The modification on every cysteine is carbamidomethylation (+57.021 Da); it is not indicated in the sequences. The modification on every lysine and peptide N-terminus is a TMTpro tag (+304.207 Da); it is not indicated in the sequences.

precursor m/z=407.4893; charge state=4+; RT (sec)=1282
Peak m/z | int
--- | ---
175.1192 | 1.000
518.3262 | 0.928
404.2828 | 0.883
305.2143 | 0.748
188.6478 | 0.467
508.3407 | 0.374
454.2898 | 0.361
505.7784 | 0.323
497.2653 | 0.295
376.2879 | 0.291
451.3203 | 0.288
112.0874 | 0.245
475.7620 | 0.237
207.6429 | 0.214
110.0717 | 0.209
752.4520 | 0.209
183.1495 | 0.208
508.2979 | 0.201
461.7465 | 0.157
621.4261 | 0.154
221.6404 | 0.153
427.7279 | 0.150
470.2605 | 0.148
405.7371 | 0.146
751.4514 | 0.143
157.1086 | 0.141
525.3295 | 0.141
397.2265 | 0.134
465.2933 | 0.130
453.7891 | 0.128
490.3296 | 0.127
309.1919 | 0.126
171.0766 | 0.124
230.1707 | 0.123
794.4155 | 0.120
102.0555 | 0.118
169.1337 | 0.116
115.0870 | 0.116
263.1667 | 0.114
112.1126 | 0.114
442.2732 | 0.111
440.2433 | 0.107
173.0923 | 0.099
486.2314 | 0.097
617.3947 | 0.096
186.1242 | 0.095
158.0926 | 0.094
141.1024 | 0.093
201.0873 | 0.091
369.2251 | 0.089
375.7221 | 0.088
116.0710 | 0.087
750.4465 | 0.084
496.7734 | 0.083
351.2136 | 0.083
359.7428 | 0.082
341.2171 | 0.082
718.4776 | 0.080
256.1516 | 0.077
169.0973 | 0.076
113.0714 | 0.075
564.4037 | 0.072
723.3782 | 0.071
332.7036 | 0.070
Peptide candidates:
1. VNVAEERPPRR (prob. 99%)
Calculated monoisotopic mass: 1625.9286 Da
Neutral mass: 1625.928 Da
Order taken from the database: P8-R10
Ions assigned:
m/z 102.0555: immonium E
m/z 112.0874: immonium R-NH3
m/z 157.1086: y1-H2O
m/z 158.0926: y1-NH3
m/z 173.0923: internal-AE-CO
m/z 175.1192: y1
m/z 201.0873: internal-AE
m/z 263.1667: y4(2+)
m/z 305.2143: whole tag
m/z 332.7036: y5-NH3(2+)
m/z 341.2171: y5(2+)
m/z 351.2136: internal-RPP
m/z 376.2879: a1
m/z 397.2265: y6-NH3(2+)
m/z 404.2828: b1
m/z 405.7371: y6(2+)
m/z 461.7465: y7-NH3(2+)
m/z 470.2605: y7(2+)
m/z 486.2314: internal-AEER
m/z 490.3296: a2
m/z 496.7734: y8-H2O(2+)
m/z 497.2653: y8-NH3(2+)
m/z 505.7784: y8(2+)
m/z 508.2979: y4-NH3
m/z 518.3262: b2
m/z 525.3295: y4
m/z 617.3947: b3

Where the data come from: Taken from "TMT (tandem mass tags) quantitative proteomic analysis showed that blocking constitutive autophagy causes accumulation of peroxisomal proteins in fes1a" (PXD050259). The sample was sourced from Arabidopsis thaliana. Sample details: material: seedlings; medium: MS solid medium. Digestion of the proteins employed trypsin. The fragmentation method was HCD, and the measurements were made on Q Exactive HF.